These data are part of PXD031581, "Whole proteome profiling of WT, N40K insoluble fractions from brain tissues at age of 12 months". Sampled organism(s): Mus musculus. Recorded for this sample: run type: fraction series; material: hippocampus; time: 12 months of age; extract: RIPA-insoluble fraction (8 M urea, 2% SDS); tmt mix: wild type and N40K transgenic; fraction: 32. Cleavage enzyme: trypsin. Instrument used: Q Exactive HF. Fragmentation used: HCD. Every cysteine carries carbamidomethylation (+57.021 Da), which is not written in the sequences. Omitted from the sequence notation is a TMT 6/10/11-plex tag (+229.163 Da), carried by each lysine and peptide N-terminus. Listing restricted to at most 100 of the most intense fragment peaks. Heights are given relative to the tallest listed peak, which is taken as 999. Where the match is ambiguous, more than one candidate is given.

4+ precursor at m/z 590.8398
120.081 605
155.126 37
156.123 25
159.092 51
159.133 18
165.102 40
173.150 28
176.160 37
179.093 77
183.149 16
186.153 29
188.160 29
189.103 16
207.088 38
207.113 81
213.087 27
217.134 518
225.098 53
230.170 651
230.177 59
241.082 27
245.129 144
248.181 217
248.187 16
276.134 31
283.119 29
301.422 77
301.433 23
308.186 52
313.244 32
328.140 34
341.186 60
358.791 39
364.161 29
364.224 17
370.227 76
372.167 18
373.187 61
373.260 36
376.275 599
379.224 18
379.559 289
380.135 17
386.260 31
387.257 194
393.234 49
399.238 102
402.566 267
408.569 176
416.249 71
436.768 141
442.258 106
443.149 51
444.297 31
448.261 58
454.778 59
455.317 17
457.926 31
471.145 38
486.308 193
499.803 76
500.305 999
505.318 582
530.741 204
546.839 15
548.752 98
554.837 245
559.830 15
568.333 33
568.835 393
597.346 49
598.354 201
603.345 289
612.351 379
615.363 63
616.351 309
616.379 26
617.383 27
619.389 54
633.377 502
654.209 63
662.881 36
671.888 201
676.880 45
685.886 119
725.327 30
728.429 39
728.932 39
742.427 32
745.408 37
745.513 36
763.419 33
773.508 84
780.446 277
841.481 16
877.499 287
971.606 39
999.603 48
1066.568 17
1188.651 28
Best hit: WKPEHSFLPFQEK 99%
Modified residues: only the fixed ones
Formula: C105[13C]12H173N22[15N]3O26
Mass error: +0.2 ppm
Explained intensity: 67%
Source protein: BCLAF1 and THRAP3 family member 3 (Bclaf3, A2AG58)
Measured neutral mass: 2359.330 Da
Order not fixed by the main ion series: P3-E4
Interpreted peaks:
m/z 120.08: imm. F
m/z 159.09: imm. W
m/z 207.09: int HS-H2O
m/z 217.13: int PF-CO
m/z 225.10: int HS
m/z 230.17: intact tag
m/z 245.13: int PF
m/z 276.13: int FQ
m/z 308.19: y3-H2O 2+
m/z 364.16: int PEH
m/z 372.17: int HSF
m/z 373.19: int PFQ
m/z 376.28: y1
m/z 379.56: b5 3+
m/z 387.26: b2 2+
m/z 408.57: b6 3+
m/z 416.25: b1
m/z 455.32: int KP
m/z 500.31: b4 2+
m/z 505.32: y2
m/z 559.83: b5-H2O 2+
m/z 568.84: b5 2+
m/z 603.35: b6-H2O 2+
m/z 612.35: b6 2+
m/z 615.36: y3-H2O
m/z 616.35: y3-NH3
m/z 633.38: y3
m/z 676.88: b7-H2O 2+
m/z 685.89: b7 2+
m/z 742.43: b8 2+
m/z 745.51: a2
m/z 763.42: y4-NH3
m/z 773.51: b2
m/z 780.45: y4
m/z 877.50: y5
m/z 971.61: a4
m/z 999.60: b4